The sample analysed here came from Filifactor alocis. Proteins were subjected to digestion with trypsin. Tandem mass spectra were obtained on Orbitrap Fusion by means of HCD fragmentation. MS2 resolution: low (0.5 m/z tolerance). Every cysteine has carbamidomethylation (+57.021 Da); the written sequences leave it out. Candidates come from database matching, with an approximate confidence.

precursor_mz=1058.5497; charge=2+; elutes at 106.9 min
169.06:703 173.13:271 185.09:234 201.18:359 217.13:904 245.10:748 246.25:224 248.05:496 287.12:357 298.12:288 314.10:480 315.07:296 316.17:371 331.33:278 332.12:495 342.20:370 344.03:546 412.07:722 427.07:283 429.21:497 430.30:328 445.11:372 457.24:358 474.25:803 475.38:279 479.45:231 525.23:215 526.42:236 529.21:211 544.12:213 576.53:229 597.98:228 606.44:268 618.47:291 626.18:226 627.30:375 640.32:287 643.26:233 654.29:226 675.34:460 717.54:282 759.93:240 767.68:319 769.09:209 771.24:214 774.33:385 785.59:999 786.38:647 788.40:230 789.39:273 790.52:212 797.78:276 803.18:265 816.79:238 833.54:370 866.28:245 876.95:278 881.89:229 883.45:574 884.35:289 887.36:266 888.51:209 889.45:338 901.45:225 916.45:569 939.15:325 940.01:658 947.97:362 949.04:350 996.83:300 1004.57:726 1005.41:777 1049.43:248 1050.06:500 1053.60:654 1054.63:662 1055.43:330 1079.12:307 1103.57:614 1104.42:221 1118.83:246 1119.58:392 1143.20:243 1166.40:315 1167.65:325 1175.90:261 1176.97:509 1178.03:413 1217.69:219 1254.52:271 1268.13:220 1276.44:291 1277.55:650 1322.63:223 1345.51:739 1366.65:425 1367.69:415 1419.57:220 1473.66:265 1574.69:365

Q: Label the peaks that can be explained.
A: 331.33 (y3+), 675.34 (y7+), 774.33 (y8+), 887.36 (y9+), 1103.57 (y11+), 1345.51 (y13+), 1473.66 (y14+), 1574.69 (y15+), 901.45 (y17++), 429.21 (b3+), 643.26 (b5+), 771.24 (b6+), 298.12 (b2-NH3+), 412.07 (b3-NH3+), 525.23 (b4-NH3+), 626.18 (b5-NH3+), 883.45 (b7-NH3+), 287.12 (a2+), 1049.43 (parent-H2O++), 884.35 (b7-NH3+ isotope), 1104.42 (y11+ isotope)

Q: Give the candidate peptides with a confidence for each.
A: QWNITQELSEIVSGAEALK
P(correct): 98%

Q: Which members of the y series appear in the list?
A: y3, y7, y8, y9, y11, y13, y14, y15 and y17.

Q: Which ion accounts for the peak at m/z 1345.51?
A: The annotation at m/z 1345.51 is y13+, which stands for the last 13 residues (ELSEIVSGAEALK), charge 1+.